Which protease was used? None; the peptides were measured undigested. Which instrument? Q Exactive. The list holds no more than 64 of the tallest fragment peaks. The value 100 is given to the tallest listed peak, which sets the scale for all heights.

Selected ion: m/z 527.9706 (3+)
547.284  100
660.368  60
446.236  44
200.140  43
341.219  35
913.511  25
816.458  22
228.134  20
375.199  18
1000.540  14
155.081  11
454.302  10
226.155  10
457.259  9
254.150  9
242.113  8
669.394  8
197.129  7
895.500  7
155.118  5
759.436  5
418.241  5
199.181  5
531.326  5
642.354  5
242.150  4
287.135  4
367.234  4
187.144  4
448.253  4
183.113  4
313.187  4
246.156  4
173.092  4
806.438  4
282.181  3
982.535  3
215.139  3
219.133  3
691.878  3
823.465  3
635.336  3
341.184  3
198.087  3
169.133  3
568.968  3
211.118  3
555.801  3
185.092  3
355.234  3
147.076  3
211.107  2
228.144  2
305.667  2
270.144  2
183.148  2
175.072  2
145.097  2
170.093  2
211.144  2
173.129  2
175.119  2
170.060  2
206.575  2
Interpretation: NLLLQSPGVLTAARE
Reliability: 99%
Modifications: none
Calculated mass: 1580.8886 Da
Mass error: +0.9 ppm
Matched intensity: 86%
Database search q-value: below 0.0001
Taxon: Mus musculus
Neutral mass: 1580.890 Da
Order not fixed by the main ion series: N1-L2, A13-E15
Fragment assignments: 375.199 [y3 +ARE], 446.236 [y4 +A], 547.284 [y5 +T], 660.368 [y6 +L], 759.436 [y7 +V], 816.458 [y8 +G], 913.511 [y9 +P], 457.259 [y9^2], 1000.540 [y10 +S], 228.134 [b2 +NL], 341.219 [b3 +L], 454.302 [b4 +L], 669.394 [b6 +QS], 823.465 [b8 +PG], 287.135 [y2-NH3], 642.354 [y6-H2O], 895.500 [y9-H2O], 448.253 [y9-H2O^2], 982.535 [y10-H2O], 555.801 [y11-H2O^2], 211.107 [b2-NH3], 806.438 [b8-NH3], 200.140 [a2], 145.097 [internal TA-CO], 155.081 [internal PG], 173.092 [internal TA], 185.092 [internal SP], 187.144 [internal LT-CO], 197.129 [internal LT-H2O], 215.139 [internal LT], 228.144 [internal AR], 242.113 [internal SPG], 242.150 [internal LQ], 254.150 [internal PGV], 341.184 [internal SPGV], 355.234 [internal LLQ], 367.234 [internal PGVL]